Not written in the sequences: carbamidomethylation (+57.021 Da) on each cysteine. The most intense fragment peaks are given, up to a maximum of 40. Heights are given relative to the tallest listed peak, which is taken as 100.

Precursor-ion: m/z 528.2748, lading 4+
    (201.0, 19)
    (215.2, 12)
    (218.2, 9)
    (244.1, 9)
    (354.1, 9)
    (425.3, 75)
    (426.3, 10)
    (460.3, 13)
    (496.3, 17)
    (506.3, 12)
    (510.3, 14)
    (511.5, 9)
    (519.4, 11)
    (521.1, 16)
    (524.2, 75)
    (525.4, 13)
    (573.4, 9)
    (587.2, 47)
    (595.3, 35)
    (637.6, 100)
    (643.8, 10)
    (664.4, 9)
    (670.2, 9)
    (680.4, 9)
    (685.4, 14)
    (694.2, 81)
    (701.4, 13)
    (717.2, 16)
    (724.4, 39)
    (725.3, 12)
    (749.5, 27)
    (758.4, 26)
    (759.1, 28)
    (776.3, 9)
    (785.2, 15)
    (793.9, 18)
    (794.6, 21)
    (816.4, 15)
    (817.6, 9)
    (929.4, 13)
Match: HTDAVAELTDQLDQLNKAK
ID confidence: very high
Elemental formula: C89H148N26O33; Theoretical neutral mass: 2109.0702 Da; Backbone bonds with an ion: 12 of 18; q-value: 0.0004; Measured neutral mass: 2109.070 Da
Annotation:
m/z 218.2: y2+
m/z 460.3: y4+
m/z 573.4: y5+
m/z 701.4: y6+
m/z 816.4: y7+
m/z 929.4: y8+
m/z 587.2: y10++
m/z 637.6: y11++
m/z 694.2: y12++
m/z 758.4: y13++
m/z 793.9: y14++
m/z 354.1: b3+
m/z 524.2: b5+
m/z 595.3: b6+
m/z 724.4: b7+
m/z 749.5: y13-H2O++
m/z 425.3: b4+ or y11+++
m/z 506.3: b5-H2O+ or y13+++
m/z 525.4: b5+ isotope
m/z 725.3: b7+ isotope

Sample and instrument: The material is from Caenorhabditis elegans. Young adult worms homogenized in NP-40 lysis buffer, Benzonase-treated; insoluble pellet washed, amyloids recovered in water washes and salted out with 200 mM NaCl; trypsin and chymotrypsin digestion; Orbitrap Fusion Lumos LC-MS/MS. Sample conditions: strain: N2; genotype: wild type; material: whole worms; time: young adult; extract: amyloid enrichment (water-recovered, NaCl-precipitated insoluble fraction). Digestion protease: trypsin. Which instrument and fragmentation? Orbitrap Fusion Lumos and HCD. Fragments were measured at unit resolution, so match them within 0.5 m/z.